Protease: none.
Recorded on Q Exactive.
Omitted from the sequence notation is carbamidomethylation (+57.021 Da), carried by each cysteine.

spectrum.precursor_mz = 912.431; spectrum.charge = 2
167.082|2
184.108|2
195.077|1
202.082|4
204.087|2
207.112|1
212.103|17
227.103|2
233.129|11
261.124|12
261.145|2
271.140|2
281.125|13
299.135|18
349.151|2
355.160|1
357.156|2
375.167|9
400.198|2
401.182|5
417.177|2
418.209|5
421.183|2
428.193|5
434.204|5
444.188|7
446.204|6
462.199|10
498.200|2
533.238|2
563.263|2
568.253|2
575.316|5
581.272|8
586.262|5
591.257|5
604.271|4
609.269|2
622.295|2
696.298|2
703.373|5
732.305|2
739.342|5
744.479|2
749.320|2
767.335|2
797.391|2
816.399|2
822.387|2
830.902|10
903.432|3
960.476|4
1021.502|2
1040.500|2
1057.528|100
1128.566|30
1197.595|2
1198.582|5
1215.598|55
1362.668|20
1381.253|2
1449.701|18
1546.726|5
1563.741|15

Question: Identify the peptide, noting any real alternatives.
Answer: YPNSFSAPEQQRSALE (prob. 99%)

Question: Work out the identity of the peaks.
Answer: internal PN-CO (184.11), internal NS (202.08), internal PN (212.10), internal PE (227.10), a2 (233.13), b2 (261.12), y2 (261.15), internal PNS-H2O (281.13), internal PNS (299.14), internal NSF (349.15), internal PEQ (355.16), b3-H2O (357.16), b3 (375.17), a4 (434.20), b4-H2O (444.19), internal PNSF (446.20), b4 (462.20), internal PNSFS (533.24), y5 (575.32), a5 (581.27), b5-H2O (591.26), internal PNSFSA (604.27), b5 (609.27), b6 (696.30), y6 (703.37), a7 (739.34), b7-H2O (749.32), b7 (767.34), y15-NH3(2+) (822.39), y15(2+) (830.90), precursor-H2O(2+) (903.43), y8 (960.48), y9-NH3 (1040.50), y9 (1057.53), y10 (1128.57), y11-H2O (1197.60), y11-NH3 (1198.58), y11 (1215.60), y12 (1362.67), y13 (1449.70), y14-NH3 (1546.73)

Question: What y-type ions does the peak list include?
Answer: y2, y5, y6, y8, y9, y10, y11, y12, y13 and y15.

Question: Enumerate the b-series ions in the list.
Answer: b2, b3, b4, b5, b6 and b7.

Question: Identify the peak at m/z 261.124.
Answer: The peak at m/z 261.124 is the ion b2, which here means the first 2 residues (YP), charge 1+.